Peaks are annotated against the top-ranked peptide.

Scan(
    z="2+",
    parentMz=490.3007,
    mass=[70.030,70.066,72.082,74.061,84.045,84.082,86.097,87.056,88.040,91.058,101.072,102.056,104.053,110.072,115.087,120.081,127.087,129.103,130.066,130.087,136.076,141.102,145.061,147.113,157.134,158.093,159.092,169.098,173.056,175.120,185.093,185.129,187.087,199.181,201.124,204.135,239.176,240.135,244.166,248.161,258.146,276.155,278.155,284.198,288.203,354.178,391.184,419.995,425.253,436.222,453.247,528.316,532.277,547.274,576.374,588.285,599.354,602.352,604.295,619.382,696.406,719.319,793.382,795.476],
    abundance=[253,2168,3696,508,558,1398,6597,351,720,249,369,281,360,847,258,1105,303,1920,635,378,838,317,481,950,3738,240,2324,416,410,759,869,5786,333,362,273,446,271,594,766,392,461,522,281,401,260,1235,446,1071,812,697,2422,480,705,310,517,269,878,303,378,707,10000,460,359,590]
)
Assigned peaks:
147.11 y1 +K
244.17 y2 +P
528.32 y5 +ANV
599.35 y6 +A
696.41 y7 +P
795.48 y8 +V
185.13 b2 +AI
284.20 b3 +V
129.10 y1-H2O
130.09 y1-NH3
157.13 a2
141.10 int(PA-CO)
169.10 int(PA)
240.14 int(PAA)
354.18 int(PAAN)
453.25 int(PAANV)
70.07 P immonium
72.08 V immonium
84.08 K-NH3 immonium
86.10 L/I immonium
87.06 N immonium
Candidates, best first:
1. AIVPAANVPK (confidence 99%)
Mods: none
Calculated monoisotopic mass: 978.5862 Da
Mass error: +0.6 ppm
Matched intensity: 66%
Cleavages seen: 6 of 9
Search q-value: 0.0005
Source protein: DNA repair protein RadA (radA, A0A7H8U9C8)
Species: Enterobacter cloacae

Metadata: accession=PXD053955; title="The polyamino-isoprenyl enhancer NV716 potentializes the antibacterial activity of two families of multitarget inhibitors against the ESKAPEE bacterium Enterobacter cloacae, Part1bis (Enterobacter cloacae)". The biological material was derived from Enterobacter cloacae. Experimental condition: strain: ATCC 23355; material: cell lysate; extract: streptavidin enrichment of click-labelled proteins. Protease for the digest: trypsin. Mass spectrometer: Q Exactive Plus. Fragment peaks have been charge-reduced to 1+ wherever their charge could be determined.